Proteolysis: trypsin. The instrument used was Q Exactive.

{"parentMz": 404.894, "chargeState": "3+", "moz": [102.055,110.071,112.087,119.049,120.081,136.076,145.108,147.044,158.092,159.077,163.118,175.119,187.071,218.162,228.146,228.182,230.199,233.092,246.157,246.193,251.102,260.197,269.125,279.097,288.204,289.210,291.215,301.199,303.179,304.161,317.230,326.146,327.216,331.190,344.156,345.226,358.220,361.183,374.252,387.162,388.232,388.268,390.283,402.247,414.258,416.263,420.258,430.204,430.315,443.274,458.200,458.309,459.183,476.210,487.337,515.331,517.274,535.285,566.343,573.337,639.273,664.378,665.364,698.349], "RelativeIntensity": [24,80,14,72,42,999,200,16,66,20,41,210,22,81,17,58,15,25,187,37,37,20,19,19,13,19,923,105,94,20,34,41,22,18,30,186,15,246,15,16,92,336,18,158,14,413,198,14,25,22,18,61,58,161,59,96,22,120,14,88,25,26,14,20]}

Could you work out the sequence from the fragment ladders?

Neutral mass 1211.660 Da (precursor m/z 404.894, 3+).

y ladder (C-terminus first), start = water + proton (19.018):
y1 291.215: +272.197 = K(+144.10)
y2 420.258: +129.043 = E
y3 535.285: +115.027 = D
y4 698.349: +163.064 = Y
From the last y ion to the whole peptide (MH+): 514.32 = an unassigned stretch

From a start of one proton (1.007), the b ions read from the N-terminal end:
b1 246.157: +245.150 = T with the terminal +144.10
b2 303.179: +57.022 = G
b3 416.263: +113.084 = L/I
b4 515.331: +99.068 = V

Peptide match [+144.1021]-TGLVYDEK[+144.1021]; calc. mass 1211.664 Da. These steps cannot tell L from I.

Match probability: 99%
Fragment matches: 102.055 immonium E, 136.076 immonium Y, 145.108 intact tag, 218.162 a1, 246.157 b1, 251.102 int YD-CO, 279.097 int YD, 291.215 y1, 303.179 b2, 388.268 a3, 402.247 y2-H2O, 416.263 b3, 420.258 y2, 487.337 a4, 515.331 b4, 517.274 y3-H2O, 535.285 y3, 698.349 y4